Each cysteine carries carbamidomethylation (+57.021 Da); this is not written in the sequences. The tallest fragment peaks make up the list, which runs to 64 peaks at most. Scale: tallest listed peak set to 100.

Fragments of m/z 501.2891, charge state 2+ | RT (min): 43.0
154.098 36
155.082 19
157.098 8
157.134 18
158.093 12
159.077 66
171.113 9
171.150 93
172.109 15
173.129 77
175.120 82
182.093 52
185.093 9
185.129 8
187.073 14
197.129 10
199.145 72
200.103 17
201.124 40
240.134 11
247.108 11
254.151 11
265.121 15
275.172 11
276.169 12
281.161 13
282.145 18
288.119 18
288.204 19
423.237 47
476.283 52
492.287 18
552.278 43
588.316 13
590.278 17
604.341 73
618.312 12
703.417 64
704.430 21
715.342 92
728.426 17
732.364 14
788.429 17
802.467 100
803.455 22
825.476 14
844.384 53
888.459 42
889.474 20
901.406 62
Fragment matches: 175.12 y_1 +R; 276.17 y_2 +T; 476.28 y_4 +SL; 604.34 y_5 +Q; 703.42 y_6 +V; 200.10 b_2 +QA; 158.09 y_1-NH3; 182.09 b_2-H2O; 281.16 b_3-H2O; 282.15 b_3-NH3; 172.11 a_2; 492.29 p-H2O^2+
What it could be:
  QAVVQSLTR (99%)
PTMs: none
Monoisotopic mass: 1000.5665 Da
Explained intensity: 27%
Bond coverage: 6 of 8
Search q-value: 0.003

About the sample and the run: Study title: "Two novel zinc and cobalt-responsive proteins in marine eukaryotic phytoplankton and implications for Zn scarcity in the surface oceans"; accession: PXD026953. Sample details: organism: Thalassiosira pseudonana; strain: CCMP1335; material: whole cells; treatment: cobalt added (no zinc); time: log phase; medium: EDTA-buffered trace metal seawater medium. The protease used was trypsin. For these measurements the instrument was Q Exactive.